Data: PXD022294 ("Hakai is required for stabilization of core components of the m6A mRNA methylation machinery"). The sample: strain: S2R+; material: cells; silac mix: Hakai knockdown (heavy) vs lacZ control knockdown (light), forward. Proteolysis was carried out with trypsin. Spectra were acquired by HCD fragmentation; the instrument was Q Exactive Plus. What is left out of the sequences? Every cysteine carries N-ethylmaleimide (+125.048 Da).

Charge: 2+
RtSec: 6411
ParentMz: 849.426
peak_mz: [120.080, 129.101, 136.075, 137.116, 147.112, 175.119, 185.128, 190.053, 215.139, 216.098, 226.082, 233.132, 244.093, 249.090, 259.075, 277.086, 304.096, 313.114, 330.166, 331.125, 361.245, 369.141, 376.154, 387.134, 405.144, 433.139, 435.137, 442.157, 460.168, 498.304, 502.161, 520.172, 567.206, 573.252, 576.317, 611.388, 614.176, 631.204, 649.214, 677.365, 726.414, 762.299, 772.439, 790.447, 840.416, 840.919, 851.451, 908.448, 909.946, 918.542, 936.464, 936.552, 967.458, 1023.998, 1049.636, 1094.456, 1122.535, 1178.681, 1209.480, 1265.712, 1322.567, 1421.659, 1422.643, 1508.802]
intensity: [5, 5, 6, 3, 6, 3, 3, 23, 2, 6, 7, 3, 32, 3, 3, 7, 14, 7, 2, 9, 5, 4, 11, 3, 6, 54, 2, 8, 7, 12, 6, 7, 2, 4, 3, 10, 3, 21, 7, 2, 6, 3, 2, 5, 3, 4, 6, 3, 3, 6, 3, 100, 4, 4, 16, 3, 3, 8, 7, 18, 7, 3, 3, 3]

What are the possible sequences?
(+42.01)-M(+15.99)NESEIPIDIHTLK 0.99

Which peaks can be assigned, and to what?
{"y1": 147.11, "y3": 361.25, "y4": 498.30, "y5": 611.39, "y6": 726.41, "y8": 936.55, "y9": 1049.64, "y10": 1178.68, "y11": 1265.71, "y13": 1508.80, "b1": 190.05, "b2": 304.10, "b3": 433.14, "b4": 520.17, "b5": 649.21, "b6": 762.30, "y1-H2O": 129.10, "y8-H2O": 918.54, "b3-CH4SO": 369.14, "b4-H2O": 502.16, "b5-H2O": 631.20, "a3": 405.14, "p-H2O++": 840.42, "p-NH3++": 840.92, "internal TL": 215.14, "internal NE-CO": 216.10, "internal NE-H2O": 226.08, "internal NE": 244.09, "internal NES-H2O": 313.11, "internal SEI": 330.17, "internal NES": 331.13, "internal NESE": 460.17, "internal PIDIH": 576.32, "internal PIDIHT": 677.37}

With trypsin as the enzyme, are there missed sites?
None.

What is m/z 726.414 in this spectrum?
That's y6 at m/z 726.414, in other words the last 6 residues (DIHTLK), charge 1+.

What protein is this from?
CDK5RAP3 protein homolog (CG30291, Q95SK3), residues 1 to 14.

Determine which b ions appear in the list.
b1, b2, b3, b4, b5 and b6.